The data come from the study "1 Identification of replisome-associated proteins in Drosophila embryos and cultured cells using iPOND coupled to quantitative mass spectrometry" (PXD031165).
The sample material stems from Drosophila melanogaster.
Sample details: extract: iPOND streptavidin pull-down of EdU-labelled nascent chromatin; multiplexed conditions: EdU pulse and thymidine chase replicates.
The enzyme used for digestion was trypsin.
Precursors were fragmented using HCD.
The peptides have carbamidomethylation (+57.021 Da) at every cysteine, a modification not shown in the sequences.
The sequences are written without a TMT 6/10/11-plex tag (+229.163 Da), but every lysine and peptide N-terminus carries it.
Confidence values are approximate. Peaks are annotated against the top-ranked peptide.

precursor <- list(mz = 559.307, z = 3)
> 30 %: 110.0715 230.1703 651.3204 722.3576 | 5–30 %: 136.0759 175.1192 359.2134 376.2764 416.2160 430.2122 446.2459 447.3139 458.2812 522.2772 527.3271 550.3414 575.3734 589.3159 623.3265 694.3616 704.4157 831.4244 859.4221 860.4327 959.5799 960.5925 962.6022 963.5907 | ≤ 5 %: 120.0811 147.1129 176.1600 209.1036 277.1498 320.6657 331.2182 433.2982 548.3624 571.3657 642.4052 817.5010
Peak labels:
mz,ion
376.2764,y1 +K
447.3139,y2 +A
575.3734,y3 +Q
704.4157,y4 +E
817.5010,y5 +I
359.2134,b1 +E
522.2772,b2 +Y
651.3204,b3 +E
722.3576,b4 +A
859.4221,b5 +H
430.2122,b5²⁺
331.2182,a1
623.3265,a3
694.3616,a4
831.4244,a5
209.1036,int(AH)
110.0715,immonium H
136.0759,immonium Y
230.1703,tag ion
Likeliest peptide: EYEAHIEQAK
Confidence: 0.99
PTMs: only the fixed ones
Explained intensity: 74%
Bond coverage: 9 of 9
Protein's organism: Drosophila melanogaster
Residues whose order the peaks leave open: none